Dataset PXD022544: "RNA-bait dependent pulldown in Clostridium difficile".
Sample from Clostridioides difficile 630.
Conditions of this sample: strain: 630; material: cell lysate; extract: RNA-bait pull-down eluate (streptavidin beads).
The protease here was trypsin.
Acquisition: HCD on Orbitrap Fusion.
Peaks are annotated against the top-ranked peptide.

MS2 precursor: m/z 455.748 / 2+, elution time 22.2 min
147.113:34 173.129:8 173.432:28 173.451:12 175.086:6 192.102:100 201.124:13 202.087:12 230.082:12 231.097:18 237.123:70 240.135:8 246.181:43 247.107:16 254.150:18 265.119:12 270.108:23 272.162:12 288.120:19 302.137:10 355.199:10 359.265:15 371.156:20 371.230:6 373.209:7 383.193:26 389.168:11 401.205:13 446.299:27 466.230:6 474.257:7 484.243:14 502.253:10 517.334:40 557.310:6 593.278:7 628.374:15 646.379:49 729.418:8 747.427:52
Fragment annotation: 147.11 = y1 | 173.13 = int SL-CO | 201.12 = int SL | 231.10 = int TE | 237.12 = a2 | 246.18 = y2 | 247.11 = b2-H2O | 254.15 = int ASL-H2O | 265.12 = b2 | 270.11 = int EAS-H2O | 272.16 = int ASL | 288.12 = int EAS | 302.14 = int TEA | 359.27 = y3 | 371.23 = int ASLV | 389.17 = int TEAS | 401.21 = int EASL | 446.30 = y4 | 517.33 = y5 | 628.37 = y6-H2O | 646.38 = y6 | 729.42 = y7-H2O | 747.43 = y7
Top hit: YTEASLVK - near certain, 99%
Molecular formula: C41H67N9O14
Bonds covered: 7 of 7
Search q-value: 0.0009
Residues the ladder does not order: none